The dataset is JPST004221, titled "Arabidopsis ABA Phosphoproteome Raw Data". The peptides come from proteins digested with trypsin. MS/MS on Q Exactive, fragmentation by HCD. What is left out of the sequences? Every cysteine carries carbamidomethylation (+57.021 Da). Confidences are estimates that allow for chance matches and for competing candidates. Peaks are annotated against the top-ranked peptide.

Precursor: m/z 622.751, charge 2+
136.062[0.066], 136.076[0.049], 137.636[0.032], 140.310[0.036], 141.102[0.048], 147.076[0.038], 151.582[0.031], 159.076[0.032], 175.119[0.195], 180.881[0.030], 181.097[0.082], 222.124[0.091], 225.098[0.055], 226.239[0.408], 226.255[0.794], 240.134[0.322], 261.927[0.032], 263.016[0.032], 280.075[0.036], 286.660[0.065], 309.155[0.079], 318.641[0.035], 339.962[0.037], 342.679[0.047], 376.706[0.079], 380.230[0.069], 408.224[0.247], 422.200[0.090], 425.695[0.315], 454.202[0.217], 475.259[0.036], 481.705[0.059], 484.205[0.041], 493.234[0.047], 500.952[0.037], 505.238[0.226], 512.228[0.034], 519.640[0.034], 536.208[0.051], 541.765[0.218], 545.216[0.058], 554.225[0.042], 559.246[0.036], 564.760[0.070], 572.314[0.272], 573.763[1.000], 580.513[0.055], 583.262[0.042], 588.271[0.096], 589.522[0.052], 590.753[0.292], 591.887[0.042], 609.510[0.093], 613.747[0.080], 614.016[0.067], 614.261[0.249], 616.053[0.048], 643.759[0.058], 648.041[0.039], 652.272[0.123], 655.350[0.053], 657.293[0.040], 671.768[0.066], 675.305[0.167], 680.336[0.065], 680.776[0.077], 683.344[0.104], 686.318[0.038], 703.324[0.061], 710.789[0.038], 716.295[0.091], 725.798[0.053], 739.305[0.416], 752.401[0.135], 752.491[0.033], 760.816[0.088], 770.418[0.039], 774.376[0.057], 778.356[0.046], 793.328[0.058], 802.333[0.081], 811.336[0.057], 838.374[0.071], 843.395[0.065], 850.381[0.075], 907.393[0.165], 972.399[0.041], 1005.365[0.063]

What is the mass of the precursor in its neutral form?
That works out to 1243.487 Da: (m/z − 1.00728) × 2.

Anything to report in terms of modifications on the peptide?
Yes, specifically cyclisation to pyroglutamate on the N-terminus, phosphorylation on S3 and oxidation on M6.

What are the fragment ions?
175.119 y1 | 222.124 b2-H2O | 240.134 b2 | 309.155 b3-H3PO4 | 408.224 b4-H3PO4 | 454.202 y9-H3PO4++ | 505.238 y5 | 573.763 parent-H3PO4++ | 588.271 y6-CH4SO | 590.753 parent-CH4SO++ | 613.747 parent-H2O++ | 652.272 y6 | 675.305 y7-CH4SO | 739.305 y7 | 774.376 y8-CH4SO | 838.374 y8 | 907.393 y9-H3PO4 | 1005.365 y9

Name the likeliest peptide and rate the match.
[Gln->pyro-Glu]-QKS[Phospho]VSM[Oxidation]GSADR - 99%